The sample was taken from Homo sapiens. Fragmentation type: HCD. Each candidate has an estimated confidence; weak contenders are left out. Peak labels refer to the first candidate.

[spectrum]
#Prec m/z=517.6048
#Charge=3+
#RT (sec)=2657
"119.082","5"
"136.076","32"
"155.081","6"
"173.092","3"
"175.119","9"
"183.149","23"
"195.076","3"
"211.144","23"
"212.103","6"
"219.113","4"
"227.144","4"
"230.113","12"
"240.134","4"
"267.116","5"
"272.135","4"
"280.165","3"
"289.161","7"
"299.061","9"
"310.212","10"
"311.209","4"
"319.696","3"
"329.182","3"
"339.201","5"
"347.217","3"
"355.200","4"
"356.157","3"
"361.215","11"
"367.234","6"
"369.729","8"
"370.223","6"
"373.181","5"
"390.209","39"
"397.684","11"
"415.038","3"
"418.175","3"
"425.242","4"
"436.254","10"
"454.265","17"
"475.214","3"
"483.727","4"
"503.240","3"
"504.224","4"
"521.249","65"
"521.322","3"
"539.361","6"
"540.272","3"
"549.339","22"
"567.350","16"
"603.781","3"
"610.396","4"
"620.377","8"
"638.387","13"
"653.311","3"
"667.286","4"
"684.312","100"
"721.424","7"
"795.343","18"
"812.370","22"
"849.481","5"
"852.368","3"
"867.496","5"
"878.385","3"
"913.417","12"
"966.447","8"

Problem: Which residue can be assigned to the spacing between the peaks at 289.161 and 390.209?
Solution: Subtraction gives 101.048, which matches the residue mass of threonine (T) (101.048).

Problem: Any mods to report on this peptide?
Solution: None.

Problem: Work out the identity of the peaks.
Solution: {"136.076": "immonium Y", "155.081": "int(AT-H2O)", "173.092": "int(AT)", "175.119": "y1", "183.149": "a2", "211.144": "b2", "212.103": "int(TQ-H2O)", "230.113": "int(TQ)", "272.135": "y2-NH3", "289.161": "y2", "310.212": "b3", "329.182": "int(GSIA)", "367.234": "b4", "373.181": "y3-NH3", "390.209": "y3", "397.684": "y6-H2O²⁺", "436.254": "b5-H2O", "454.265": "b5", "483.727": "y8-H2O²⁺", "503.240": "y4-H2O", "504.224": "y4-NH3", "521.249": "y4", "540.272": "y9-H2O²⁺", "549.339": "b6-H2O", "567.350": "b6", "620.377": "b7-H2O", "638.387": "b7", "667.286": "y5-NH3", "684.312": "y5", "721.424": "b8-H2O", "795.343": "y6-NH3", "812.370": "y6", "849.481": "b9-H2O", "867.496": "b9", "913.417": "y7", "966.447": "y8-H2O"}

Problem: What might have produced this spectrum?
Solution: PLVGSIATQYMTNR [99%]

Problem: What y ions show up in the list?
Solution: y1, y2, y3, y4, y5, y6 and y7.